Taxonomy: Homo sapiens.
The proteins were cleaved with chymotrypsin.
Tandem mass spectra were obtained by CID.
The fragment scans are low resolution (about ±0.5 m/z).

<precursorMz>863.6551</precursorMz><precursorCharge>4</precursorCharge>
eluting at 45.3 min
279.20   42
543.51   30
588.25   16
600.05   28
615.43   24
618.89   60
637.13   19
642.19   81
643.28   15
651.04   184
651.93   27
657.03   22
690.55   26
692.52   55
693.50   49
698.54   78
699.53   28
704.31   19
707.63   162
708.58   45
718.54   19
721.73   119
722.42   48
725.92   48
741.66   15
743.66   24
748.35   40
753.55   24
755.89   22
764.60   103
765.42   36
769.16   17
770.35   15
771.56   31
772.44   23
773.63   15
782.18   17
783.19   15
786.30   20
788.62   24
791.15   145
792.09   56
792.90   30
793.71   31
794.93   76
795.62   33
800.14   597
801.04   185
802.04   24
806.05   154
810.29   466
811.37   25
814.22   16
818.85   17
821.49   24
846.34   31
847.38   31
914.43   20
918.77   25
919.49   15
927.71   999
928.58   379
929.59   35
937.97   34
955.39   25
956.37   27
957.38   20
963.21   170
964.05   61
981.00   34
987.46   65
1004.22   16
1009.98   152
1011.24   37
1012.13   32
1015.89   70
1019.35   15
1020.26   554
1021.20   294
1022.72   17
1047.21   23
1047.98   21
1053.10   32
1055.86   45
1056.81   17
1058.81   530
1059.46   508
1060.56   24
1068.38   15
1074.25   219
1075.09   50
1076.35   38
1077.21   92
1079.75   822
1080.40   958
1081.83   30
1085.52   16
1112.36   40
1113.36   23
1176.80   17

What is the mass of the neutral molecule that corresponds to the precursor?
Take the m/z, subtract 1.00728, multiply what remains by 4, and you get 3450.591 Da.

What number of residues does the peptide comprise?
The peptide is 32 residues long.

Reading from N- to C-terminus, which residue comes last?
Tyrosine, symbol Y.

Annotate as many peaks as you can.
y2+ +PY at 279.20, y16++ at 927.71, y17++ +A at 963.21, y18++ +N at 1020.26, y30+++ at 1079.75, b6+ at 642.19, b9+ +ASR at 956.37, b13++ at 651.04, b14++ +I at 707.63, b15++ +N at 764.60, b16++ +A at 800.14, b30+++ at 1058.81, b16-H2O++ at 791.15, b6+ iso1 at 643.28, b9+ iso1 at 957.38

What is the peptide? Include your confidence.
SQPISEASRGSEAINAPGDNPAKVQNHC(cam)QEPY, very high